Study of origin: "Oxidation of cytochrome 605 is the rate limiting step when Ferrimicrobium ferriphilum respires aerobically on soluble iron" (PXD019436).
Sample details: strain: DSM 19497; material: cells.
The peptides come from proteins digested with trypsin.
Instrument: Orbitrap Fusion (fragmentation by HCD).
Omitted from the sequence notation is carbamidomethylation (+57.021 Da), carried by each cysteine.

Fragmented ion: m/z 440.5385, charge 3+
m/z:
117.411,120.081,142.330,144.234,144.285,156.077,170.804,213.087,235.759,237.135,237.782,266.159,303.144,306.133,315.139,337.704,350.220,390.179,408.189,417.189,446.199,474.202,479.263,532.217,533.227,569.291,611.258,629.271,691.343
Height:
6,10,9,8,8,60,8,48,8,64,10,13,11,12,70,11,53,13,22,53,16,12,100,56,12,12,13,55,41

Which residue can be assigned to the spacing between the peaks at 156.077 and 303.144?
gap=147.067; residue=phenylalanine (F); residue mass=147.068

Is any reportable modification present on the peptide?
The answer is no.

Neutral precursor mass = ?
1318.594 Da; that is (m/z − 1.00728) times 3.

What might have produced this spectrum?
#1 VHLEPDPDGGFH - 99%

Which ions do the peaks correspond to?
imm(F) 120.081; y1 156.077; internal-PD 213.087; b2 237.135; y2 303.144; y6-H2O++ 306.133; y6++ 315.139; b3 350.220; y4 417.189; internal-PDGGF 474.202; b4 479.263; y5 532.217; y6-H2O 611.258; y6 629.271; b6 691.343

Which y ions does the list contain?
y1, y2, y4, y5 and y6.